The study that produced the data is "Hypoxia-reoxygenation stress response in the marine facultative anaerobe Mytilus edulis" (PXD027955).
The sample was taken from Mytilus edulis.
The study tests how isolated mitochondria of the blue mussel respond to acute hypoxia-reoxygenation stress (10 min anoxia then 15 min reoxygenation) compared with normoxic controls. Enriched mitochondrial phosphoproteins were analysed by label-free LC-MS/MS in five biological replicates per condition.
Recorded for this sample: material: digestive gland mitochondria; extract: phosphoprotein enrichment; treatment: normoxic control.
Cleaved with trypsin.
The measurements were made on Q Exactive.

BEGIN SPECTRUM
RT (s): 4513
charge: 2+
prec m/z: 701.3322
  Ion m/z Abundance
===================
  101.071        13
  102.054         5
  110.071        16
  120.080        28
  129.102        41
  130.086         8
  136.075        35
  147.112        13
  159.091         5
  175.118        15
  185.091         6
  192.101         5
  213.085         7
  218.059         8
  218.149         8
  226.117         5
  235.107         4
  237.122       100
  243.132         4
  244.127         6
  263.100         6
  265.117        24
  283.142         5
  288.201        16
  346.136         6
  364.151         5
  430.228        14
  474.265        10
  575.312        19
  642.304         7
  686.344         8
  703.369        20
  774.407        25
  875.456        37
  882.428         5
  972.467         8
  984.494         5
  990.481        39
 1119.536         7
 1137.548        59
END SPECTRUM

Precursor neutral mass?
By the relation M = (m/z − 1.00728) × 2, M is 1400.650 Da.

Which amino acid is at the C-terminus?
Arginine, symbol R.

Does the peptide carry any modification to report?
No, none.

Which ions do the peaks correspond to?
237.122 -> a2; 1137.548 -> y10; 990.481 -> y9; 875.456 -> y8; 136.075 -> Y immonium; 120.080 -> F immonium; 774.407 -> y7; 265.117 -> b2; 703.369 -> y6; 575.312 -> y5; 288.201 -> y2; 175.118 -> y1; 101.071 -> Q immonium; 474.265 -> y4; 972.467 -> y9-H2O; 686.344 -> y6-NH3; 1119.536 -> y10-H2O; 263.100 -> int FD; 346.136 -> int FDT-H2O; 102.054 -> E immonium; 364.151 -> int FDT; 235.107 -> int FD-CO; 243.132 -> int EL

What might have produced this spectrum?
TYFDTAQTGELR, 0.99

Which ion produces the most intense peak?
m/z 237.122 is identified as a2, representing the first 2 residues (TY), charge 1+, minus CO.

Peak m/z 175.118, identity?
The identity of the m/z 175.118 peak is y1: the last residue (R), charge 1+.

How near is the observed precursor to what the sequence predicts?
Error in ppm: -5.2 (calculated m/z 701.3359).